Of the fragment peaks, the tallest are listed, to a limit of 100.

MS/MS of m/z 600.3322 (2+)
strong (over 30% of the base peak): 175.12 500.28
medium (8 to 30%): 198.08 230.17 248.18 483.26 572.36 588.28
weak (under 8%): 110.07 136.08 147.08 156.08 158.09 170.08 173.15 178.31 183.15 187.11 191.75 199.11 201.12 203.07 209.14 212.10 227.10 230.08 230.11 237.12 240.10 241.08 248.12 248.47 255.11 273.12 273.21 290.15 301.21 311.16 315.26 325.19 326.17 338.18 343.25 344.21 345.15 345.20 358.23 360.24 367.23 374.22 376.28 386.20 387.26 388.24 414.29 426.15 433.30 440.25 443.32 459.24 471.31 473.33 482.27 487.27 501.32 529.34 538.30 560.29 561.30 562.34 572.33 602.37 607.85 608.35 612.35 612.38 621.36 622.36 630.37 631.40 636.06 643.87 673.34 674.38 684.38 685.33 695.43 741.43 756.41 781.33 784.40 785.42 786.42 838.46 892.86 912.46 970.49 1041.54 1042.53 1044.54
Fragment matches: 175.12: y1, 612.38: y5, 741.43: y6, 344.21: b1, 459.24: b2, 588.28: b3, 685.33: b4, 784.40: b5, 912.46: b6, 158.09: y1-17, 560.29: a3, 756.41: a5, 230.17: cleaved tag
Assignment: (+229.16)-NDEPVQIR
Estimated confidence: near certain, 99%
Modified residues: a TMT 6/10/11-plex tag on the N-terminus
Formula: C48[13C]4H87N14[15N]O17
Monoisotopic mass: 1198.6509 Da
Explained intensity: 24%
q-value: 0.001
Protein match: Villin-1 (Vil1, Q62468)
Residues: 471-478
Precursor neutral mass: 1198.650 Da
Stretches of unproven order: none

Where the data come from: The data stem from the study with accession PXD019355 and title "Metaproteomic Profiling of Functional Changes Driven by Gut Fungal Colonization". Organism(s): Mus musculus. Sample details: material: jejunal tissue. Proteolysis was carried out with trypsin. The peptide ions were fragmented by HCD; the mass spectrometer was Orbitrap Fusion Lumos.